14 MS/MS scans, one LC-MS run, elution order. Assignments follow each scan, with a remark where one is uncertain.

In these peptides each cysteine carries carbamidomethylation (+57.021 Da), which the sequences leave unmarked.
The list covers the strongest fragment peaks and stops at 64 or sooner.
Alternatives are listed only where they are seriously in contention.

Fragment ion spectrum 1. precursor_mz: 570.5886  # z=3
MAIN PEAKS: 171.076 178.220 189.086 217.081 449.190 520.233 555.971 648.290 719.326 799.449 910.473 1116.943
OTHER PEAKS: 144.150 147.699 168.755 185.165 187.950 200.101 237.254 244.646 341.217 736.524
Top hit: TDTSQESK(+114.04)AQANCR
Estimated confidence: 90%
Next best: none found
Backbone bonds with an ion: 5 of 13
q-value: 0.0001
Stretches of unproven order: T1-D2, T3-K8, N12-R14
Fragment annotation:
m/z 189.086: a2
m/z 217.081: b2
m/z 449.190: y3
m/z 520.233: y4
m/z 648.290: y5
m/z 719.326: y6

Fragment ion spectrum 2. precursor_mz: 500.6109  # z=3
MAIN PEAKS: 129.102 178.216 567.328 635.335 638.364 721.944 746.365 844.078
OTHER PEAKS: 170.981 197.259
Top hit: K(+114.04)GPGLAVQSGDKTK
Estimated confidence: 60%
Next best: none found
Fragment annotation:
m/z 129.102: y1-H2O
m/z 567.328: b5
m/z 635.335: y6
m/z 638.364: b6
m/z 746.365: y7-NH3

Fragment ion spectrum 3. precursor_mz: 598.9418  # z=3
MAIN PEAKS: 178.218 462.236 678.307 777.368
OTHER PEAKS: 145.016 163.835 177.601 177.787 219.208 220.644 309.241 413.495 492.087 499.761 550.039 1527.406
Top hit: ESSQENK(+114.04)TVSEAESR
Estimated confidence: 60%
Next best: none found
Fragment annotation:
m/z 462.236: y4
m/z 678.307: y6
m/z 777.368: y7

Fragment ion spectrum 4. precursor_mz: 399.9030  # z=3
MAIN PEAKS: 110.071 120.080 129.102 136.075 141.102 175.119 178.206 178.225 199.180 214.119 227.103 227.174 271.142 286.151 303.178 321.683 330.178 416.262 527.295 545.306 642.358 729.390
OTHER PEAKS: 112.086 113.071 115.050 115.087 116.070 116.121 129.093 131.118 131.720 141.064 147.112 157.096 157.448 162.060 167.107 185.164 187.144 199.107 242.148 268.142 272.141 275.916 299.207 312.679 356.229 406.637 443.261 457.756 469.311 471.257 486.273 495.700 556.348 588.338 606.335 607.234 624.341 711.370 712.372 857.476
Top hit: ILK(+114.04)SPEIQR
Estimated confidence: 99%
Next best: none found
Backbone bonds with an ion: 7 of 8
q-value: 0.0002
Stretches of unproven order: none
Fragment annotation:
m/z 112.086: imm. R-NH3
m/z 175.119: y1
m/z 199.107: int PE-CO
m/z 199.180: a2
m/z 227.103: int PE
m/z 227.174: b2
m/z 242.148: int IQ
m/z 286.151: y2-NH3
m/z 303.178: y2
m/z 312.679: y5-H2O++
m/z 321.683: y5++
m/z 330.178: int K(+114.04)S
m/z 356.229: int LK(+114.04)
m/z 416.262: y3
m/z 443.261: int LK(+114.04)S
m/z 469.311: b3
m/z 486.273: y7++
m/z 527.295: y4-H2O
m/z 545.306: y4
m/z 556.348: b4
m/z 624.341: y5-H2O
m/z 642.358: y5
m/z 711.370: y6-H2O
m/z 712.372: y6-NH3
m/z 729.390: y6

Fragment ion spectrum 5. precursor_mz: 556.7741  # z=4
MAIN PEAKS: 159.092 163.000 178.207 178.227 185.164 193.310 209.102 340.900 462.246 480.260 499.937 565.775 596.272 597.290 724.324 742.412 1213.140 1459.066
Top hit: HAALSLSK(+114.04)EHNPTQYEER
Estimated confidence: 60%
Next best: none found
Fragment annotation:
m/z 209.102: b2
m/z 462.246: b5-H2O
m/z 480.260: b5
m/z 596.272: y4
m/z 724.324: y5

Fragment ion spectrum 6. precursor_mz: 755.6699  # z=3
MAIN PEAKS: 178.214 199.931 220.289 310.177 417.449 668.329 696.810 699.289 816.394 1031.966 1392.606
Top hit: AMGK(+114.04)AYHPGCFTCVVCHR
Estimated confidence: 60%
Next best: none found
Fragment annotation:
m/z 696.810: y11++
m/z 1031.966: y16++
m/z 1392.606: y11

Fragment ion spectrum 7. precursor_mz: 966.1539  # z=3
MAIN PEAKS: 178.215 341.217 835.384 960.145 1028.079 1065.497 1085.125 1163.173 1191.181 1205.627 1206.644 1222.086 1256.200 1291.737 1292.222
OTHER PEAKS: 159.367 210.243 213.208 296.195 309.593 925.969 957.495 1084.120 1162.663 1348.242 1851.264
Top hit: QIVLAK(+114.04)VDQALHTQTDADPAEEYAR
Estimated confidence: 60%
Next best: none found
Fragment annotation:
m/z 341.217: b3
m/z 835.384: y7
m/z 960.145: prec-H2O+++
m/z 1065.497: y19++
m/z 1162.663: b10-H2O
m/z 1222.086: y21++

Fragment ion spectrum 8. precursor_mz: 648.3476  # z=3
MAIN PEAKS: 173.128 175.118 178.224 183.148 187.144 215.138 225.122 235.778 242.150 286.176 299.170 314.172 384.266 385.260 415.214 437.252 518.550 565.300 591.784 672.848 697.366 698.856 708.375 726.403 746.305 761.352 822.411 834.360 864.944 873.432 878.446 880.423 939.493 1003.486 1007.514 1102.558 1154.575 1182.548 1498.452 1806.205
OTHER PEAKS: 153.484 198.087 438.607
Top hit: TLAEIAK(+114.04)VELDNM(+15.99)PLR
Estimated confidence: 99%
Next best: none found
Backbone bonds with an ion: 10 of 15
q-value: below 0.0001
Stretches of unproven order: T1-L2, E9-L10, D11-M13, P14-L15
Fragment annotation:
m/z 175.118: y1
m/z 187.144: a2
m/z 215.138: b2
m/z 286.176: b3
m/z 314.172: int LAE
m/z 385.260: y3
m/z 415.214: b4
m/z 672.848: y10++
m/z 697.366: b12-H2O++
m/z 708.375: y11++
m/z 761.352: y6
m/z 864.944: y14++
m/z 939.493: y8-CH4SO
m/z 1003.486: y8
m/z 1102.558: y9

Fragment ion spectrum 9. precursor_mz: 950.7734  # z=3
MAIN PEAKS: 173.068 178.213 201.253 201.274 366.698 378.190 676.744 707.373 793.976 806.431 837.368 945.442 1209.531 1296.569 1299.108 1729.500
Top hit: HVDLLEVAQETDGFSGSDLK(+114.04)EMCR
Estimated confidence: 60%
Next best: none found
Fragment annotation:
m/z 707.373: b6
m/z 806.431: b7
m/z 837.368: y5
m/z 1209.531: y9
m/z 1296.569: y10

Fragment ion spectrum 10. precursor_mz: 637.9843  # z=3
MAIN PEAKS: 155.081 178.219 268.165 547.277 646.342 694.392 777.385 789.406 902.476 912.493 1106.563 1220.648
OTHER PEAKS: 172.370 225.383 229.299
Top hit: GPLMMYISK(+114.04)MVPTSDK
Estimated confidence: 90%
Next best: none found
Backbone bonds with an ion: 6 of 15
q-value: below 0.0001
Stretches of unproven order: G1-P2, M4-I7, S8-K9, P12-K16
Fragment annotation:
m/z 155.081: b2
m/z 268.165: b3
m/z 547.277: y5
m/z 646.342: y6
m/z 777.385: y7
m/z 1106.563: y9

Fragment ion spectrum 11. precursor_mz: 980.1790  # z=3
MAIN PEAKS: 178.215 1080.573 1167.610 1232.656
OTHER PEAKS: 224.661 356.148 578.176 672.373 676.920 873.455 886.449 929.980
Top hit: LLDTYRDK(+114.04)IPEEALSPSYLTVCLK
Estimated confidence: 60%
Next best: none found
Fragment annotation:
m/z 886.449: b14++
m/z 929.980: b15++
m/z 1080.573: y9
m/z 1167.610: y10
m/z 1232.656: b9

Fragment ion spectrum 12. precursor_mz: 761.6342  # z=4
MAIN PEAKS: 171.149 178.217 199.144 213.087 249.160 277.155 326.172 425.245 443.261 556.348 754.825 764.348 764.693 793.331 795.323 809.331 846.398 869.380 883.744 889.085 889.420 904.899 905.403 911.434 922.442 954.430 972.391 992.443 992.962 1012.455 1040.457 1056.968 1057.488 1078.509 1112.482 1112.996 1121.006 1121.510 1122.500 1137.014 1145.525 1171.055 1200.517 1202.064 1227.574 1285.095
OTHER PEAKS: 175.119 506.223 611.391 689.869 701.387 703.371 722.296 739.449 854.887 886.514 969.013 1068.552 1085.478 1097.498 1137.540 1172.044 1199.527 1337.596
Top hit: VVLSK(+114.04)LPIGDVATQYFADRDMFCAGR
Estimated confidence: 90%
Next best: none found
Backbone bonds with an ion: 11 of 25
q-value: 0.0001
Stretches of unproven order: S4-K5, P7-I8, G9-D10, T13-Q14, Y15-D18, R19-G25
Fragment annotation:
m/z 171.149: a2
m/z 175.119: y1
m/z 199.144: b2
m/z 443.261: int LSK(+114.04)
m/z 556.348: int LSK(+114.04)L
m/z 754.825: y12++
m/z 869.380: y14++
m/z 904.899: y15++
m/z 905.403: y15++ iso1
m/z 911.434: y23+++
m/z 954.430: y16++
m/z 1012.455: y8
m/z 1040.457: y18++
m/z 1137.014: y20-NH3++
m/z 1145.525: y20++
m/z 1202.064: y21++

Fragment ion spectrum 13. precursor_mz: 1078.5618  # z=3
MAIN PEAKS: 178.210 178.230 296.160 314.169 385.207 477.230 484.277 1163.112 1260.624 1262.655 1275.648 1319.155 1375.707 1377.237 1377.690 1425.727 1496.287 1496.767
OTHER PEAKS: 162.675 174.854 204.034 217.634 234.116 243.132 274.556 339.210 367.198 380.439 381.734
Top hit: EIAAVISPELEHLDK(+114.04)TLPTMNNLISQDK
Estimated confidence: 90%
Next best: none found
Backbone bonds with an ion: 8 of 27
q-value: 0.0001
Stretches of unproven order: E1-I2, P8-L17, P18-I24, S25-K28
Fragment annotation:
m/z 243.132: b2
m/z 296.160: b3-H2O
m/z 314.169: b3
m/z 367.198: b4-H2O
m/z 385.207: b4
m/z 477.230: y4
m/z 484.277: b5
m/z 1260.624: y11
m/z 1275.648: y21++
m/z 1319.155: y22++
m/z 1375.707: y23++
m/z 1496.287: y26++

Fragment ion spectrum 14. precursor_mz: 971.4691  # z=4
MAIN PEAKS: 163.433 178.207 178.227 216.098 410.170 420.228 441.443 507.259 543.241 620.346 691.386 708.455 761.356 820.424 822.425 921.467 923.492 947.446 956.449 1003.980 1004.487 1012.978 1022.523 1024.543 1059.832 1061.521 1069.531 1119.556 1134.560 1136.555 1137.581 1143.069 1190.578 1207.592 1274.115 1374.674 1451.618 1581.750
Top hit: EAENVAFANKDQHQLDTILFFDEANTTEAISCIK
Estimated confidence: 90%
Next best: none found
Backbone bonds with an ion: 16 of 33
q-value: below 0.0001
Stretches of unproven order: E1-V5, A6-F7, A8-T17, F21-D22, C32-K34
Fragment annotation:
m/z 216.098: int NT
m/z 410.170: int FFD
m/z 420.228: y3
m/z 507.259: y4
m/z 543.241: b5
m/z 620.346: y5
m/z 691.386: y6
m/z 761.356: b7
m/z 820.424: y7
m/z 921.467: y8
m/z 947.446: b17-H2O++
m/z 956.449: b17++
m/z 1003.980: b18-H2O++
m/z 1004.487: b18-NH3++
m/z 1012.978: b18++
m/z 1022.523: y9
m/z 1069.531: b19++
m/z 1119.556: y10-NH3
m/z 1134.560: b20-NH3++
m/z 1136.555: y10
m/z 1143.069: b20++
m/z 1190.578: y11-NH3
m/z 1207.592: y11
m/z 1274.115: b22++

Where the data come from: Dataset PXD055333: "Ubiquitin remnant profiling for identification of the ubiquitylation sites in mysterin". The sample analysed here came from Homo sapiens. The sample: strain: HEK293T; material: cells; genotype: mysterin RZ finger mutant (H4509A) overexpression; extract: K-ε-GG ubiquitin remnant peptide enrichment. The protein sample was treated with trypsin for digestion. Recorded with HCD fragmentation (instrument: Orbitrap Fusion Lumos).